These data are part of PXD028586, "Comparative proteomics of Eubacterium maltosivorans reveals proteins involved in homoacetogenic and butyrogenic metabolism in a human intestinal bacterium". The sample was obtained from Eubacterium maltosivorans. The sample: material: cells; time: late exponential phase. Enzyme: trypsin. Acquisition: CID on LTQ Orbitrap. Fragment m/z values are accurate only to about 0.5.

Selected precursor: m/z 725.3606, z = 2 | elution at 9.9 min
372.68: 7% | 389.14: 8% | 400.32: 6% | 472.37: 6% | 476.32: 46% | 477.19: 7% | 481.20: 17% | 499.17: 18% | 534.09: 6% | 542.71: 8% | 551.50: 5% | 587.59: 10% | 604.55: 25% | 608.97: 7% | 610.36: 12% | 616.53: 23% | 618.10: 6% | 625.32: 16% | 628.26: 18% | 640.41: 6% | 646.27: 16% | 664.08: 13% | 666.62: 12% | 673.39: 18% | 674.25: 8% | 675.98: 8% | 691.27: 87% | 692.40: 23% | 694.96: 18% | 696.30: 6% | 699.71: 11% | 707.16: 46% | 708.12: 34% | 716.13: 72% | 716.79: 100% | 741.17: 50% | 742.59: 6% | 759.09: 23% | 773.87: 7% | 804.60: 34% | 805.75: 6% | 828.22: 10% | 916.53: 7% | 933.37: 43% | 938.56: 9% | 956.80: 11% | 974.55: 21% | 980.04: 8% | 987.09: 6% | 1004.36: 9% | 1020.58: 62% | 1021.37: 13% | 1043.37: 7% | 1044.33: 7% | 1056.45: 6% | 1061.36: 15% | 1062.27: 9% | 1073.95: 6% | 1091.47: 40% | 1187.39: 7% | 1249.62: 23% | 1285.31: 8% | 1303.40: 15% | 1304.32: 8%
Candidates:
1) VTGTASEISQSNQK (99%)
Error: -2.8 ppm | Cleavages seen: 10 of 13 | Organism: Eubacterium maltosivorans | Order taken from the database: G3-T4, S9-Q10, N12-Q13
Peak assignments:
389.14  y3+
476.32  y4+
691.27  y6+
804.60  y7+
933.37  y8+
1020.58  y9+
1091.47  y10+
1249.62  y12+
625.32  y12++
675.98  y13++
646.27  b7+
974.55  b10+
1061.36  b11+
1303.40  b13+
673.39  y6-H2O+
916.53  y8-NH3+
616.53  y12-H2O++
499.17  b6-H2O+
628.26  b7-H2O+
1043.37  b11-H2O+
716.13  precursor-H2O++
477.19  y4+ M+1
674.25  y6-H2O+ M+1
692.40  y6+ M+1
805.75  y7+ M+1
1062.27  b11+ M+1
1304.32  b13+ M+1